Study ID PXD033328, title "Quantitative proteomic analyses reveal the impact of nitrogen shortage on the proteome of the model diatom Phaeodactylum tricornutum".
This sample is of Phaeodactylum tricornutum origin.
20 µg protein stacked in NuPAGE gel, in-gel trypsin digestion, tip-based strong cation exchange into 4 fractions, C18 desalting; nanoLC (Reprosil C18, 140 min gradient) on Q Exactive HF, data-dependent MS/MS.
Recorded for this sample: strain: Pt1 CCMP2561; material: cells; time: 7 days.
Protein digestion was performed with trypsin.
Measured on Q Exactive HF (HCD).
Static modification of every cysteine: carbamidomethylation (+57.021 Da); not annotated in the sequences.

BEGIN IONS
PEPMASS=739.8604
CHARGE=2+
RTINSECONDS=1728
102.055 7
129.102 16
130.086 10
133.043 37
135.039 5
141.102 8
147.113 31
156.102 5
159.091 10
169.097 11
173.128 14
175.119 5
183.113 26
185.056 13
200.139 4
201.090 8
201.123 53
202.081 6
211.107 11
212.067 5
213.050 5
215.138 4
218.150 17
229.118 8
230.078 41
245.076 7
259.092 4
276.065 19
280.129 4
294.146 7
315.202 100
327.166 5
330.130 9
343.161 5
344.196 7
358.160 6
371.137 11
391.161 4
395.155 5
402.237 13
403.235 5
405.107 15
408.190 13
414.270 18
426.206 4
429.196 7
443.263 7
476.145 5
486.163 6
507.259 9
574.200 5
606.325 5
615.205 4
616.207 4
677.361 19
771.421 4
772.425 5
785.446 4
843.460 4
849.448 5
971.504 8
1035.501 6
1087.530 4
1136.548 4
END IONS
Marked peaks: immonium E 102.055, y1-18 129.102, y1-17 130.086, y1 147.113, a2 202.081, b2-18 212.067, b2-17 213.050, b2 230.078, y2 294.146, b3 343.161, y3-17 391.161, y3 408.190, y4-64 443.263, y4 507.259, y5 606.325, y8-64 785.446, y8 849.448, y10 1035.501, y11 1136.548
Best hit: DNLTGEGSVVVNM[Oxidation]K
Certainty: very high
Modified residues: oxidation on M13 | Precursor error: -1.4 ppm | Intensity explained: 26% | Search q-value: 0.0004 | Source protein: Uncharacterized protein (PTTT1_LOCUS7165, A0A8J9TEY1) | Position in protein: 170-183 | Observed mass: 1477.706 Da